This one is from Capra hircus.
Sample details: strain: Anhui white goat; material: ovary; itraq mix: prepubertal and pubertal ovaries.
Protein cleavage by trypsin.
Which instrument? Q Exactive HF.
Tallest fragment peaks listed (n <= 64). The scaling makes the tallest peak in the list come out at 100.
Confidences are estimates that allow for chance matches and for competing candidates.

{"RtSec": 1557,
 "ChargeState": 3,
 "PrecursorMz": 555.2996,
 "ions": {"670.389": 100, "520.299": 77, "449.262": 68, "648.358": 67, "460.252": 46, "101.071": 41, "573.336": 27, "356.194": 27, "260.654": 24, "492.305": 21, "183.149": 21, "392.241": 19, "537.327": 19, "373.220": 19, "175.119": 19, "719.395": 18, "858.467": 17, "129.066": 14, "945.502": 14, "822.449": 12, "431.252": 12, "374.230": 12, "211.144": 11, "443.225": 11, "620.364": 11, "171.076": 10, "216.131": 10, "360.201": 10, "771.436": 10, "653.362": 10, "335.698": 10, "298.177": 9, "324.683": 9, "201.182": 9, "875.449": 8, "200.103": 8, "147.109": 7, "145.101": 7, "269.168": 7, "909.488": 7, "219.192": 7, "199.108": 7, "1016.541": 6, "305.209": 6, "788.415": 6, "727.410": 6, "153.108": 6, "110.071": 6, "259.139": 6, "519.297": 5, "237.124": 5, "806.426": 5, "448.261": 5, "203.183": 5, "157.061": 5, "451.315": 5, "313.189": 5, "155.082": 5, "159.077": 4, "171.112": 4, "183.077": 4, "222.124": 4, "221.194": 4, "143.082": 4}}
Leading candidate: [iTRAQ8plex]-SGAQASSTPLSPTR
Match confidence: firm
Formula: C62[13C]7H118N21[15N]O25 | Precursor error: -4.4 ppm | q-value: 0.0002 | Order not shown by the fragments: P12-T13
Peak annotations: 101.071 [immonium Q] | 129.066 [internal GA] | 159.077 [internal AS] | 171.112 [internal TP-CO] | 175.119 [y1] | 183.149 [internal PL-CO] | 199.108 [internal TP] | 200.103 [internal AQ] | 211.144 [internal PL] | 259.139 [y2-NH3] | 298.177 [internal PLS] | 335.698 [y6^2+] | 356.194 [y3-NH3] | 373.220 [y3] | 392.241 [b1] | 431.252 [b2-H2O] | 443.225 [y4-NH3] | 449.262 [b2] | 460.252 [y4] | 492.305 [a3] | 520.299 [b3] | 573.336 [y5] | 620.364 [a4] | 648.358 [b4] | 653.362 [y6-NH3] | 670.389 [y6] | 719.395 [b5] | 771.436 [y7] | 788.415 [b6-H2O] | 806.426 [b6] | 858.467 [y8] | 875.449 [b7-H2O] | 945.502 [y9] | 1016.541 [y10]